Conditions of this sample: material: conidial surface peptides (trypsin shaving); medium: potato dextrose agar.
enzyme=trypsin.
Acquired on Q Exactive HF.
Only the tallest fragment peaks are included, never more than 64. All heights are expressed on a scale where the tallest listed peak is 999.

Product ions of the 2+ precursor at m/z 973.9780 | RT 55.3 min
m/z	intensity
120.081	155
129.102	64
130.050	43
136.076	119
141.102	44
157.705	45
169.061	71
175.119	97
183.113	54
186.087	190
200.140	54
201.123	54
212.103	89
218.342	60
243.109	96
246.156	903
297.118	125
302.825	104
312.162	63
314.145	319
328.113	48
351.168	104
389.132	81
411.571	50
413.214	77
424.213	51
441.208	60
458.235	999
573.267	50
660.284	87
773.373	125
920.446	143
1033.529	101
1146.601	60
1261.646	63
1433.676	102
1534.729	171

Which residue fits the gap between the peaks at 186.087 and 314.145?
The spacing of 128.058 matches glutamine (Q), whose residue mass is 128.059.

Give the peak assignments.
y1 +R 175.119, y2 +A 246.156, y4 +PD 458.235, y5 +D 573.267, y6 +S 660.284, y7 +L 773.373, y8 +F 920.446, y9 +L 1033.529, y10 +I 1146.601, y11 +D 1261.646, y13 +GD 1433.676, y14 +T 1534.729, b2 +AN 186.087, b3 +Q 314.145, b4 +V 413.214, y4-NH3 441.208, b2-NH3 169.061, b3-NH3 297.118, VT-H2O internal 183.113, VT internal 201.123, NQ internal 243.109, DPD internal 328.113, TGDD internal 389.132, imm(F) 120.081

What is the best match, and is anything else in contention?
{"ANQVTGDDILFLSDPDAR": "99%"}

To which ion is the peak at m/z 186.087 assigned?
The ion at m/z 186.087 is b2, corresponding to the first 2 residues (AN), charge 1+.

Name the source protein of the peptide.
Peroxiredoxin Asp f3 (aspf3, O43099, Aspergillus fumigatus), residues 101 to 118.

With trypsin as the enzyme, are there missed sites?
No, none.

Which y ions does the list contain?
y1, y2, y4, y5, y6, y7, y8, y9, y10, y11, y13 and y14.